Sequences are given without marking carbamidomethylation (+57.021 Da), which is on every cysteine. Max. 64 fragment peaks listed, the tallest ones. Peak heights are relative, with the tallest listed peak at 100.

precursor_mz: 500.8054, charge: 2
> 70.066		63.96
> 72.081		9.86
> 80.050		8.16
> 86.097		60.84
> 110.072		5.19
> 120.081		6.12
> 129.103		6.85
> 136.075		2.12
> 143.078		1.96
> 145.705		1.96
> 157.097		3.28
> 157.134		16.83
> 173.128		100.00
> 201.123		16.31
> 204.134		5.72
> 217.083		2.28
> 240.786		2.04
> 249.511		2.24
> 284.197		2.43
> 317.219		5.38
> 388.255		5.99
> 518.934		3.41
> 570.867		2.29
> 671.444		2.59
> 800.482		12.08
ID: SIEGLIALGK, probability 0.99
Error: -0.2 ppm
Cleavages seen: 5 of 9
Protein: HEAT repeat domain-containing protein (NVIE_001140, A0A060HL27)
Position in protein: 46-55
Organism: Nitrososphaera viennensis
Fragment ions: imm L/I = 86.097, y1-H2O = 129.103, a2 = 173.128, b2 = 201.123, y2 = 204.134, int. GLI = 284.197, y3 = 317.219, y4 = 388.255, y7 = 671.444, y8 = 800.482

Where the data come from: The sample was sourced from Nitrososphaera viennensis EN76. The protease here was trypsin. Instrument used: Q Exactive Plus. Charge deconvolution was applied to those fragments whose charge was readable.